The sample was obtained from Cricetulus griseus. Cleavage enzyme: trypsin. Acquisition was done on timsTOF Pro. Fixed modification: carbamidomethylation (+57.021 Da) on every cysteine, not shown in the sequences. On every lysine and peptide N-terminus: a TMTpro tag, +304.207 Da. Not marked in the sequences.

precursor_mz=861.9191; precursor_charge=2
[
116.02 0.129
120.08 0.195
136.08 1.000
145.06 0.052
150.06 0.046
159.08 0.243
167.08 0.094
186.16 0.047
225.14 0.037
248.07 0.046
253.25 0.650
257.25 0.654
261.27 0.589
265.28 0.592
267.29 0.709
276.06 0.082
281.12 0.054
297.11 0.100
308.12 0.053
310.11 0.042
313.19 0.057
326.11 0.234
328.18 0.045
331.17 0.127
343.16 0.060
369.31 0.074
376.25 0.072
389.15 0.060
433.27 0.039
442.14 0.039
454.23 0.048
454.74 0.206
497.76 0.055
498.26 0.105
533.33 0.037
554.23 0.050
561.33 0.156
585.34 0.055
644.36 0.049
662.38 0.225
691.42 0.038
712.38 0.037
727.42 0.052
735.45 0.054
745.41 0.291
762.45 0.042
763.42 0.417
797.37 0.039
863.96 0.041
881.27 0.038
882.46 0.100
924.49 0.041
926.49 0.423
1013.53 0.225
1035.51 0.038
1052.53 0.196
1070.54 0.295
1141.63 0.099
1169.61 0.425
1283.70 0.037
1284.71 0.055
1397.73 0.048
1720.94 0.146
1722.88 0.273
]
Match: AGQTTYSGVIDCF (confidence 99%)
Theoretical neutral mass: 1721.8255 Da
Precursor mass error: -1.1 ppm
Matched intensity: 43%
Bonds covered: 10 of 12
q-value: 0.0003
Residues whose order the peaks leave open: I10-D11, C12-F13
Identified fragments: 136.08 (Y immonium); 1169.61 (b_9+); 926.49 (b_6+); 763.42 (b_5+); 1070.54 (b_8+); 745.41 (b_5-H2O+); 326.11 (y_2+); 662.38 (b_4+); 1013.53 (b_7+); 1052.53 (b_8-H2O+); 120.08 (F immonium); 561.33 (b_3+); 276.06 (internal DC); 376.25 (b_1+); 308.12 (internal YSG); 145.06 (internal SG); 554.23 (y_4+); 644.36 (b_4-H2O+); 1397.73 (b_11+); 248.07 (internal DC-CO); 433.27 (b_2+)